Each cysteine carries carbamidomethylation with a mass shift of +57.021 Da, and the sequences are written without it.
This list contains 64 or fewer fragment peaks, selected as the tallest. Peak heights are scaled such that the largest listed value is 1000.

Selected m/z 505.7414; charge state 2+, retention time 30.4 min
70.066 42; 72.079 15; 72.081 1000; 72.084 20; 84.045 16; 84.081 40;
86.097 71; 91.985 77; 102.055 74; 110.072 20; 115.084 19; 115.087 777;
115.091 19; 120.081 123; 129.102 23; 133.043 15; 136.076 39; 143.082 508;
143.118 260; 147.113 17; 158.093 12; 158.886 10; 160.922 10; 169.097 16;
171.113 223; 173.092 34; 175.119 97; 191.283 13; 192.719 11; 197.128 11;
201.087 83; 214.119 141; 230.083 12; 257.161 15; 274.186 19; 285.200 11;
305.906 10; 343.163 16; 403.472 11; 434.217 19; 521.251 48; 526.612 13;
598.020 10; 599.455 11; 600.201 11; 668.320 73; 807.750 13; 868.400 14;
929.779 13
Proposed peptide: (carb)-VAEFSCVR (strong, 90%)
Mods: carbamylation on the N-terminus | Monoisotopic mass: 1009.4651 Da | Error: +3.1 ppm | Matched intensity: 74% | Cleavages seen: 7 of 7 | Measured neutral mass: 1009.468 Da
Fragment annotation:
70.066 42 = unassigned; 72.079 15 = unassigned; 72.081 1000 = imm V; 72.084 20 = unassigned; 84.045 16 = imm E-H2O; 84.081 40 = unassigned;
86.097 71 = unassigned; 91.985 77 = unassigned; 102.055 74 = imm E; 110.072 20 = unassigned; 115.084 19 = unassigned; 115.087 777 = a1;
115.091 19 = unassigned; 120.081 123 = imm F; 129.102 23 = unassigned; 133.043 15 = imm C(cam); 136.076 39 = unassigned; 143.082 508 = b1;
143.118 260 = unassigned; 147.113 17 = unassigned; 158.093 12 = y1-NH3; 158.886 10 = unassigned; 160.922 10 = unassigned; 169.097 16 = unassigned;
171.113 223 = unassigned; 173.092 34 = int AE-CO; 175.119 97 = y1; 191.283 13 = unassigned; 192.719 11 = unassigned; 197.128 11 = unassigned;
201.087 83 = int AE; 214.119 141 = b2; 230.083 12 = unassigned; 257.161 15 = y2-NH3; 274.186 19 = y2; 285.200 11 = unassigned;
305.906 10 = unassigned; 343.163 16 = b3; 403.472 11 = unassigned; 434.217 19 = y3; 521.251 48 = y4; 526.612 13 = unassigned;
598.020 10 = unassigned; 599.455 11 = unassigned; 600.201 11 = unassigned; 668.320 73 = y5; 807.750 13 = unassigned; 868.400 14 = y7;
929.779 13 = unassigned

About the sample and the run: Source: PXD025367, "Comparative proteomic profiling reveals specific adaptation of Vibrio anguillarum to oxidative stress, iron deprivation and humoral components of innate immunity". Recorded for this sample: organism: Vibrio anguillarum. Cleaved with trypsin. The measurements used Q Exactive as the mass spectrometer and HCD for fragmentation.